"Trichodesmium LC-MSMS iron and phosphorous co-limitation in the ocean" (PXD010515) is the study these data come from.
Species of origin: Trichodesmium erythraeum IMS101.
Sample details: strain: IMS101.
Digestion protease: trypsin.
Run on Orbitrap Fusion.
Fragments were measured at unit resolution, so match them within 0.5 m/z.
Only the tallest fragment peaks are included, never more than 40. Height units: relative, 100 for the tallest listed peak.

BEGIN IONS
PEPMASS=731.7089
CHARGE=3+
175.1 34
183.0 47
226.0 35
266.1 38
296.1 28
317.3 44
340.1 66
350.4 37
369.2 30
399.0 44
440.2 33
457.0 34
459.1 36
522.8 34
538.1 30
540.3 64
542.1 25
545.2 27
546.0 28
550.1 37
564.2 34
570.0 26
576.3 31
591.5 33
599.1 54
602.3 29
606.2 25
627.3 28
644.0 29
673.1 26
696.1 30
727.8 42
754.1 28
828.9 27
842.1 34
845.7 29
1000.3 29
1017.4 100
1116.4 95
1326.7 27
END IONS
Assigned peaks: 175.1 y_1, 296.1 b_3, 538.1 b_5, 606.2 y_10-18^2, 644.0 b_12-18^2, 828.9 y_14^2, 1000.3 y_8-17, 1017.4 y_8, 1116.4 y_9, 1326.7 y_11-17
Shortlist:
1. (pyro)-QSPLEALQNLVQNLDEKDR (0.90)
Mods: cyclisation to pyroglutamate on the N-terminus
Backbone bonds with an ion: 5 of 18
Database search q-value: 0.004
From protein: FIST C-domain domain-containing protein (Tery_3390, Q10Z33)
Residues: 244-262
Protein's organism: Trichodesmium erythraeum
Observed mass: 2192.105 Da
Residues whose order the peaks leave open: Q1-P3, L4-E5, A6-L10, Q12-D18